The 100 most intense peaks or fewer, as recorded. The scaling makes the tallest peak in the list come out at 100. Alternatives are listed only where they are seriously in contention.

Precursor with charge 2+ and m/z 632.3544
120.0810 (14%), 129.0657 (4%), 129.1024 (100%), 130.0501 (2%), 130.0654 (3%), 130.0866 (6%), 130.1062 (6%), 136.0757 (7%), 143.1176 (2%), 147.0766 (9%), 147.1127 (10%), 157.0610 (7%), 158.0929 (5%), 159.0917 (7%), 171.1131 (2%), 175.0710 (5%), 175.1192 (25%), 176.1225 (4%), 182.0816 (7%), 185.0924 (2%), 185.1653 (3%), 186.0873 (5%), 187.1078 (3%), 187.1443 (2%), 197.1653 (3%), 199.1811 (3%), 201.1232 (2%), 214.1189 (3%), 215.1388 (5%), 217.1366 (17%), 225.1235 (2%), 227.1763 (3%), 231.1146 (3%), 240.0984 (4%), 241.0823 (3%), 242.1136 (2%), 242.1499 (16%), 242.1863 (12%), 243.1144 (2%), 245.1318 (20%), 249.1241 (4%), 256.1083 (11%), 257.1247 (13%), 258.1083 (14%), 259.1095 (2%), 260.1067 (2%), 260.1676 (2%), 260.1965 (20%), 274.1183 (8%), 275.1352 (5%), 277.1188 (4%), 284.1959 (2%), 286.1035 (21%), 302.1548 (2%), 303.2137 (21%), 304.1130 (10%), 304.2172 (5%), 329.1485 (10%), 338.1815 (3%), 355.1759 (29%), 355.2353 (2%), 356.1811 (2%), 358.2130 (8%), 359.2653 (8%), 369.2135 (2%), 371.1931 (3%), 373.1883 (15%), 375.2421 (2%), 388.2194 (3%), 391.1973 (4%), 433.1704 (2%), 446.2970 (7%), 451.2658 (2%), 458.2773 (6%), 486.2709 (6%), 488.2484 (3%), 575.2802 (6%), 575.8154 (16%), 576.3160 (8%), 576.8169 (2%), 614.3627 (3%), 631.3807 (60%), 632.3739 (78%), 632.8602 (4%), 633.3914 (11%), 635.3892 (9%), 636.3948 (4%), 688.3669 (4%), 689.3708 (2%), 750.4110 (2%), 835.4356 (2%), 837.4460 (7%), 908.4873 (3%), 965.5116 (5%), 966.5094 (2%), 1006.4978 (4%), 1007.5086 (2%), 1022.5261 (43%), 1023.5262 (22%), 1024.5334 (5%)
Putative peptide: LKGGASDALLYR (confidence 0.99)
Mods: none
Formula: C56H94N16O17
Error: -3.2 ppm
Explained intensity: 20%
Bonds covered: 10 of 11
Taxon: Mus musculus
Order taken from the database: A8-L9
Fragment annotation: 136.0757: Y immonium, 158.0929: y1-NH3, 175.1192: y1, 176.1225: y1 13C, 242.1863: b2, 338.1815: y2, 451.2658: y3, 575.8154: y11++, 576.3160: y11++ 13C, 576.8169: y11++ 13C2, 635.3892: y5, 636.3948: y5 13C, 750.4110: y6, 837.4460: y7, 908.4873: y8, 965.5116: y9, 966.5094: y9 13C, 1022.5261: y10, 1023.5262: y10 13C, 1024.5334: y10 13C2

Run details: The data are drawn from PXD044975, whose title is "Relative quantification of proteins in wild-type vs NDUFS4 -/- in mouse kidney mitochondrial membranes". Species sampled: Mus musculus. Sample conditions: material: kidney mitochondrial membranes; genotype: Ndufs4 knockout (-/-); health: Leigh syndrome model; time: age 4-5 weeks. Proteins were cut into peptides with trypsin. Spectra were recorded on Q Exactive HF using HCD fragmentation.